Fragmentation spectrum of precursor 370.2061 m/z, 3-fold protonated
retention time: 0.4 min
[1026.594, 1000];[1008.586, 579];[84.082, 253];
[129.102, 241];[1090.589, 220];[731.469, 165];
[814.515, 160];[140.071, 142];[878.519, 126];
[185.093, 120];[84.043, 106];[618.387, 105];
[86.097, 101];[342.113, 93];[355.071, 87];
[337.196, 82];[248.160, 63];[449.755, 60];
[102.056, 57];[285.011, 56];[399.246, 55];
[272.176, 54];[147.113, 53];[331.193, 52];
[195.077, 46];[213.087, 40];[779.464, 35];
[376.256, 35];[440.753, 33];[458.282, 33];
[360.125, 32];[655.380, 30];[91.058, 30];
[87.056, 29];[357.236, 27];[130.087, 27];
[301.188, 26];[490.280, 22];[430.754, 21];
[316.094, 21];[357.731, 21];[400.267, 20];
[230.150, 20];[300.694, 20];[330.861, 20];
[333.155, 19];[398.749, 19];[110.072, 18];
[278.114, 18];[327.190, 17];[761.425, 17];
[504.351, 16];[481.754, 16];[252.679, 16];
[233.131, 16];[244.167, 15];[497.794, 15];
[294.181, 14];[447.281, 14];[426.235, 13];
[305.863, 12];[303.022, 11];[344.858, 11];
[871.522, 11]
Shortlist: {"ETM[Oxidation]LNKKTK": "99%"}
Modified residues: oxidation on M3
Molecular formula: C46H85N13O16S
Calculated monoisotopic mass: 1107.5958 Da
Precursor mass error: +0.6 ppm
Matched intensity: 35%
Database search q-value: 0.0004
Source protein: ELKS/Rab6-interacting/CAST family member 1 (ERC1, Q8IUD2)
Position in protein: 535-543
Taxon: Homo sapiens
Residues the ladder does not order: M3-L4
Labelled peaks:
[1026.594, 1000] <?>;[1008.586, 579] <?>;[84.082, 253] <imm(K-NH3)>;
[129.102, 241] <y1-H2O>;[1090.589, 220] <?>;[731.469, 165] <?>;
[814.515, 160] <y7-CH4SO>;[140.071, 142] <?>;[878.519, 126] <y7>;
[185.093, 120] <?>;[84.043, 106] <imm(E-H2O)>;[618.387, 105] <y5>;
[86.097, 101] <imm(L/I)>;[342.113, 93] <?>;[355.071, 87] <?>;
[337.196, 82] <?>;[248.160, 63] <y2>;[449.755, 60] <?>;
[102.056, 57] <a1>;[285.011, 56] <?>;[399.246, 55] <?>;
[272.176, 54] <?>;[147.113, 53] <y1>;[331.193, 52] <?>;
[195.077, 46] <?>;[213.087, 40] <b2-H2O>;[779.464, 35] <?>;
[376.256, 35] <y3>;[440.753, 33] <?>;[458.282, 33] <y8-CH4SO++>;
[360.125, 32] <b3-H2O>;[655.380, 30] <?>;[91.058, 30] <?>;
[87.056, 29] <imm(N)>;[357.236, 27] <y6-H2O++>;[130.087, 27] <y1-NH3>;
[301.188, 26] <y5-NH3++>;[490.280, 22] <y8++>;[430.754, 21] <y7-H2O++>;
[316.094, 21] <?>;[357.731, 21] <y6-NH3++>;[400.267, 20] <?>;
[230.150, 20] <y2-H2O>;[300.694, 20] <y5-H2O++>;[330.861, 20] <?>;
[333.155, 19] <?>;[398.749, 19] <?>;[110.072, 18] <?>;
[278.114, 18] <?>;[327.190, 17] <y8+++>;[761.425, 17] <?>;
[504.351, 16] <y4>;[481.754, 16] <b8++>;[252.679, 16] <y4++>;
[233.131, 16] <?>;[244.167, 15] <y4-NH3++>;[497.794, 15] <?>;
[294.181, 14] <?>;[447.281, 14] <?>;[426.235, 13] <?>;
[305.863, 12] <?>;[303.022, 11] <?>;[344.858, 11] <?>;
[871.522, 11] <?>

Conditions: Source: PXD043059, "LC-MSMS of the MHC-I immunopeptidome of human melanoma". The sample derives from Homo sapiens. The workflow contained no protease digestion step. Instrument = orbitrap.